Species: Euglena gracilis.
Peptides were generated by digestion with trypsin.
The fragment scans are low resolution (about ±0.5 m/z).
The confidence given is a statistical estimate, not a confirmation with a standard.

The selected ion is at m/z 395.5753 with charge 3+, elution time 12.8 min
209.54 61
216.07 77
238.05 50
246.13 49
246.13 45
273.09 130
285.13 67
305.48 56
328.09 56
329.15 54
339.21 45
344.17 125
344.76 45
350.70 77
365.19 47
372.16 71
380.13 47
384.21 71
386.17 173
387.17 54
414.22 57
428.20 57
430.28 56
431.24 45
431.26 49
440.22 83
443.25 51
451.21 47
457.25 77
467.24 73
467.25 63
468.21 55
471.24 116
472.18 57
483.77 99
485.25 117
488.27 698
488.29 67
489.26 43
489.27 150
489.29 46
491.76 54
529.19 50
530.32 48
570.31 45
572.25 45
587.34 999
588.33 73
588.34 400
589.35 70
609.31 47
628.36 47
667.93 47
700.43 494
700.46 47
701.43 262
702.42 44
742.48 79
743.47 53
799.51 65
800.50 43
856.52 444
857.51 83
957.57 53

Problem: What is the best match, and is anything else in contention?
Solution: LSQGVIVK[GG]AR - high, 99%

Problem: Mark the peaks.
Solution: 246.13 y2; 350.70 y5++; 386.17 b4; 387.17 b4 isotope; 467.24 b5-H2O; 471.24 y3-NH3; 483.77 y8-H2O++; 485.25 b5; 488.27 y3; 587.34 y4; 588.33 y4 isotope; 700.43 y5; 799.51 y6; 800.50 y6 isotope; 856.52 y7; 857.51 y7 isotope

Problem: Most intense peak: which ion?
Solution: Ion y4 is the peak at m/z 587.34: the last 4 residues (VKAR), charge 1+.

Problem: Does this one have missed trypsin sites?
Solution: There are none.

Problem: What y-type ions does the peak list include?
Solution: y2, y3, y4, y5, y6 and y7.